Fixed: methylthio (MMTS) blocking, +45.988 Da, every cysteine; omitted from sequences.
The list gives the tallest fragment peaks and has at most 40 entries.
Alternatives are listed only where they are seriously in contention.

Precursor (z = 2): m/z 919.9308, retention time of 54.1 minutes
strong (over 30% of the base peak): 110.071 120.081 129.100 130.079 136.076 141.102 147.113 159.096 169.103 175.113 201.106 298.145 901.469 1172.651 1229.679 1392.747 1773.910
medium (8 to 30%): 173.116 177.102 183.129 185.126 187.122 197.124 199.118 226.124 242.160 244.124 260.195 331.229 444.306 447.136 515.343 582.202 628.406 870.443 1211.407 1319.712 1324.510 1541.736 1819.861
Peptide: PAECYGGTEEQLALAIK
Posterior probability: 0.99
Other contenders: none
Chemical formula: C79H127N19O27S2
Calculated mass: 1837.8590 Da
Bonds covered: 8 of 16
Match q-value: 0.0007
Protein: Serum albumin 2 (EOD39_11471, A0A662YVA5)
Protein positions: 430-446
Precursor neutral mass: 1837.847 Da
Order not shown by the fragments: P1-E3, G7-L12, A13-L14
Labelled peaks: 147.113 = y1, 260.195 = y2, 331.229 = y3, 1172.651 = y11, 1229.679 = y12, 1392.747 = y13, 1541.736 = y14, 298.145 = b3, 447.136 = b4, 1324.510 = b12, 141.102 = a2, 136.076 = imm. Y

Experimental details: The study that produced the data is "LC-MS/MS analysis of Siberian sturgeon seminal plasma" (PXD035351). Species: Acipenser baerii. The sample: material: seminal plasma; treatment: LH-RH injection. The enzyme used for digestion was trypsin. Instrument of acquisition: Orbitrap Exploris 480.